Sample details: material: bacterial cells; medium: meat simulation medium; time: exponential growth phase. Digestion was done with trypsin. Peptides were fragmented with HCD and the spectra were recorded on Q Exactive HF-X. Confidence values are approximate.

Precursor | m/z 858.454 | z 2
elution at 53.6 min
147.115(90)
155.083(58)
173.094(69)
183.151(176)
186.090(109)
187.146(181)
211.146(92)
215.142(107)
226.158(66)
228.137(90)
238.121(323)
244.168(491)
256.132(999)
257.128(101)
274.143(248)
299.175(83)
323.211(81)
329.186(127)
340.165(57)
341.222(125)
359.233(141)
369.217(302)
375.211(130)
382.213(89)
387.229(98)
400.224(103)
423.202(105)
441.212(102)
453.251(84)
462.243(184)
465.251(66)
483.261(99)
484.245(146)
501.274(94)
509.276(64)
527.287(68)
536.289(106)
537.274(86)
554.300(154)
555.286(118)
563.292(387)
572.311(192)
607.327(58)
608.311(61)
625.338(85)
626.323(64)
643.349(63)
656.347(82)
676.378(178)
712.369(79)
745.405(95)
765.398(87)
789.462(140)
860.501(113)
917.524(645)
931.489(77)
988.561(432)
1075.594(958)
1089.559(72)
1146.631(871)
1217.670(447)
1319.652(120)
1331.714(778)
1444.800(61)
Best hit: VSPITESAWWQANVK
Confidence: 90%
Modified residues: none; Calculated monoisotopic mass: 1714.8679 Da; Explained intensity: 4%; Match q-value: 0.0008
Assigned peaks: 147.115 [y1] | 745.405 [y6] | 765.398 [y13++] | 931.489 [y7] | 1089.559 [y9] | 1319.652 [y11]